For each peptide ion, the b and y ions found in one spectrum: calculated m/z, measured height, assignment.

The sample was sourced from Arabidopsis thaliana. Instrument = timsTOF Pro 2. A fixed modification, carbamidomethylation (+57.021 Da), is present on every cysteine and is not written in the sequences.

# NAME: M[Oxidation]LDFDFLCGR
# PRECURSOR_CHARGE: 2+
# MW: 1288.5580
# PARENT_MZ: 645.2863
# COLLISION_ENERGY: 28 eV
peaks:
376.154; I=999 b3,
392.171; I=989 y3,
638.249; I=921 b5,
652.324; I=659 y5,
767.350; I=524 y6,
914.419; I=669 y7,
1029.446; I=659 y8,
1142.530; I=378 y9

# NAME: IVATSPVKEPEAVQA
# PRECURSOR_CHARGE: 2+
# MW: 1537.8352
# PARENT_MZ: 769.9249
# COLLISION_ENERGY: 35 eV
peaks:
472.277; I=999 b5,
517.262; I=671 y5,
614.314; I=471 y6,
668.398; I=160 b7,
743.357; I=551 y7,
796.493; I=232 b8,
925.535; I=480 b9,
1067.573; I=559 y10,
1151.631; I=464 b11,
1222.668; I=559 b12,
1321.736; I=783 b13

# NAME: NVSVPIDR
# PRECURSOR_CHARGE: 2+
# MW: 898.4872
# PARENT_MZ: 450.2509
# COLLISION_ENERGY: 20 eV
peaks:
214.119; I=427 b2,
301.151; I=370 b3,
403.230; I=464 y3,
500.283; I=520 y4,
599.351; I=413 y5,
686.383; I=999 y6

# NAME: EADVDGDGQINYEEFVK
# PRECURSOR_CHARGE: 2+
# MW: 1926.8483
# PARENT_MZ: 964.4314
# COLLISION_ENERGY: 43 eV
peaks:
316.114; I=999 b3,
415.182; I=357 b4,
522.292; I=688 y4,
530.209; I=331 b5,
651.335; I=364 y5,
702.258; I=655 b7,
759.279; I=576 b8,
814.398; I=377 y6,
928.441; I=463 y7,
1000.422; I=344 b10,
1041.525; I=648 y8,
1226.605; I=212 y10,
1277.528; I=404 b12,
1513.681; I=60 y13

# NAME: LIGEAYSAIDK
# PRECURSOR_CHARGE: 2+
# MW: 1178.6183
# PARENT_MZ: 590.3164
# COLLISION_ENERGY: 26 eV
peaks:
227.175; I=143 b2,
262.140; I=112 y2,
284.197; I=121 b3,
375.224; I=74 y3,
413.239; I=108 b4,
446.261; I=96 y4,
484.277; I=102 b5,
533.293; I=207 y5,
647.340; I=76 b6,
696.356; I=84 y6,
734.372; I=50 b7,
767.393; I=169 y7,
805.409; I=68 b8,
896.436; I=88 y8,
918.493; I=41 b9,
953.457; I=999 y9,
1033.520; I=25 b10,
1066.542; I=113 y10

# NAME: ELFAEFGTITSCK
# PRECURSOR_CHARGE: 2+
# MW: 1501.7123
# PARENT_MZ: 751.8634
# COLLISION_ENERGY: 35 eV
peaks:
390.202; I=743 b3,
394.175; I=999 y3,
766.376; I=410 y7,
913.445; I=798 y8,
1042.487; I=333 y9,
1113.525; I=70 y10,
1260.593; I=767 y11

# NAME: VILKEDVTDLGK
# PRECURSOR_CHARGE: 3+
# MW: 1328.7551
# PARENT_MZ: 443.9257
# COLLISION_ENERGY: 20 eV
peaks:
432.245; I=792 y4,
502.767; I=829 y9^2,
507.279; I=578 b9^2,
533.293; I=597 y5,
559.309; I=999 y10^2,
698.408; I=57 b6,
876.431; I=509 y8,
1004.526; I=741 y9

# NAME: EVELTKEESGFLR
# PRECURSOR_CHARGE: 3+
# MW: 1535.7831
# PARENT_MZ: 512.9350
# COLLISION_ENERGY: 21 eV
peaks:
435.271; I=720 y3,
483.256; I=999 y8^2,
492.293; I=782 y4,
533.780; I=596 y9^2,
579.325; I=652 y5,
590.322; I=800 y10^2,
654.843; I=850 y11^2,
708.367; I=602 y6,
837.410; I=248 y7,
965.505; I=360 y8

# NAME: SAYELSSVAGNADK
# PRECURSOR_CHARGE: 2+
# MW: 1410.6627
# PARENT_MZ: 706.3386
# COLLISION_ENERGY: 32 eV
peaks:
333.177; I=760 y3,
447.220; I=597 y4,
451.182; I=567 b4,
564.266; I=485 b5,
575.278; I=291 y6,
651.298; I=999 b6,
674.347; I=947 y7,
761.379; I=515 y8,
848.411; I=738 y9,
908.436; I=432 b9,
961.495; I=679 y10,
1090.537; I=597 y11,
1253.601; I=552 y12

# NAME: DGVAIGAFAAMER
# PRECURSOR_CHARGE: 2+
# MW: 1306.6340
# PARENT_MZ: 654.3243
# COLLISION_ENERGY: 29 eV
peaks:
272.124; I=999 b3,
456.245; I=612 b5,
724.345; I=550 y6,
795.382; I=805 y7,
802.409; I=364 b9,
852.403; I=263 y8,
965.487; I=534 y9,
1036.524; I=805 y10

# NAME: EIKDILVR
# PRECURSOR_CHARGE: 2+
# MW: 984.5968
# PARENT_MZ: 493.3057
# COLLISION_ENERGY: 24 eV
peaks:
274.187; I=266 y2,
387.271; I=999 y3,
500.355; I=566 y4,
599.340; I=283 b5,
615.382; I=749 y5,
712.424; I=216 b6,
743.477; I=549 y6

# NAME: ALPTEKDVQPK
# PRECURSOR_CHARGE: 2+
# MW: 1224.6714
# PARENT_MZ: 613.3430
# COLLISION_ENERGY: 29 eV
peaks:
244.166; I=999 y2,
372.224; I=668 y3,
471.293; I=403 y4,
512.271; I=849 b5,
586.320; I=903 y5,
714.414; I=355 y6,
755.393; I=187 b7,
843.457; I=536 y7,
854.462; I=403 b8,
944.505; I=445 y8,
982.520; I=638 b9,
1041.557; I=427 y9

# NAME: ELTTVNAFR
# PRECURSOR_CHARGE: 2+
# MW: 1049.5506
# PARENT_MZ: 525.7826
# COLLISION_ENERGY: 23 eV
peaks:
393.224; I=899 y3,
507.267; I=859 y4,
606.336; I=139 y5,
707.383; I=999 y6,
808.431; I=418 y7

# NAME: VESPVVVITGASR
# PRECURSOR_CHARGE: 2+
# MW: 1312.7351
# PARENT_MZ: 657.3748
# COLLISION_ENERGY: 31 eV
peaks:
229.118; I=954 b2,
316.150; I=612 b3,
390.210; I=756 y4,
491.257; I=999 y5,
512.271; I=675 b5,
604.341; I=810 y6,
611.340; I=729 b6,
703.410; I=495 y7,
802.478; I=963 y8,
981.562; I=576 b10,
998.599; I=963 y10,
1085.631; I=540 y11